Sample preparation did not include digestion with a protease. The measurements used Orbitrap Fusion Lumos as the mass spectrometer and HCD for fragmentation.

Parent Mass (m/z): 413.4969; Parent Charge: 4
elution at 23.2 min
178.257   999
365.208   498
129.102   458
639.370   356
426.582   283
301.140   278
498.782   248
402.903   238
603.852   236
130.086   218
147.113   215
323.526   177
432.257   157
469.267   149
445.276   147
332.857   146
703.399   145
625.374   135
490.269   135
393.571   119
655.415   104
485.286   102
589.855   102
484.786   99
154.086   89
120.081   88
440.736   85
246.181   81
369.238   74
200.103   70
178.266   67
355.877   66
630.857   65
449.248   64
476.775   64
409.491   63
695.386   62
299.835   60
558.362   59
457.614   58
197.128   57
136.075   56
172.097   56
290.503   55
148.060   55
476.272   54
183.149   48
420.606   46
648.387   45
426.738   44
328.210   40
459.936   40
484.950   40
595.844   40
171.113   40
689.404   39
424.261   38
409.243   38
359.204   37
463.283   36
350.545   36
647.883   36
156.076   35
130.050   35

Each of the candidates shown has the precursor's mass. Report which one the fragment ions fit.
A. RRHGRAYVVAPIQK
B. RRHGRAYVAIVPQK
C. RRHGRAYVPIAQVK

C (RRHGRAYVPIAQVK). Counting the matched b and y ions gives 7 for A, 7 for B and 17 for C.

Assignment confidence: 99%
Peaks accounted for: 129.102 y1-H2O+ | 130.086 y1-NH3+ | 136.075 immonium Y | 147.113 y1+ | 197.128 internal VP | 200.103 internal AQ | 246.181 y2+ | 299.835 b7+++ | 328.210 y6++ | 332.857 b8+++ | 359.204 b6-NH3++ | 365.208 b9+++ | 402.903 b10+++ | 409.243 prec-NH3++++ | 409.491 prec-NH3++++ isotope | 426.582 b11+++ | 432.257 b3-H2O+ | 440.736 b7-NH3++ | 445.276 y4+ | 449.248 b7++ | 469.267 b12+++ | 498.782 b8++ | 558.362 y5+ | 603.852 b10++ | 630.857 b11-NH3++ | 639.370 b11++ | 655.415 y6+ | 703.399 b12++